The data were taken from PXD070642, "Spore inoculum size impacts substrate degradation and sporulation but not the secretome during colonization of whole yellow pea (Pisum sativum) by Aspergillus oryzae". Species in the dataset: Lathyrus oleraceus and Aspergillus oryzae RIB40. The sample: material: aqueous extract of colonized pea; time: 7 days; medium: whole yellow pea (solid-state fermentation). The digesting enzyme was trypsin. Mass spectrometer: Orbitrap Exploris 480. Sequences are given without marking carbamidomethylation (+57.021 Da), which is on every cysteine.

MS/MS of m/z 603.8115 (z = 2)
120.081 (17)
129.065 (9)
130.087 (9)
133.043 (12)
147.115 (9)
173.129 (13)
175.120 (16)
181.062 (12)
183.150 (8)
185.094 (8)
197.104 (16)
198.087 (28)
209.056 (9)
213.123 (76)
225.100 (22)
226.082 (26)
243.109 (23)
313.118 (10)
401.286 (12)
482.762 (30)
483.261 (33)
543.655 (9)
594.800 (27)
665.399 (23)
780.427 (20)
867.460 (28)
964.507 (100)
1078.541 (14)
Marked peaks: 175.120 is y1 +R, 401.286 is y3 +LL, 665.399 is y5 +TY, 780.427 is y6 +D, 867.460 is y7 +S, 964.507 is y8 +P, 482.762 is y8++, 1078.541 is y9 +N, 243.109 is b2 +QN, 225.100 is b2-H2O, 226.082 is b2-NH3, 594.800 is prec-H2O++, 185.094 is int. PS, 483.261 is y8++ isotope
Peptide call: QNPSDTYLLR
Reliability: high
Not ruled out: nothing close
Modifications: none
Formula: C52H83N15O18
Precursor mass error: +3.6 ppm
Matched intensity: 62%
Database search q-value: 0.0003
From protein: DNA, SC010 (AO090010000028, Q2TXS6)
Location: 715-724
Taxon: Aspergillus oryzae
Order not shown by the fragments: T6-Y7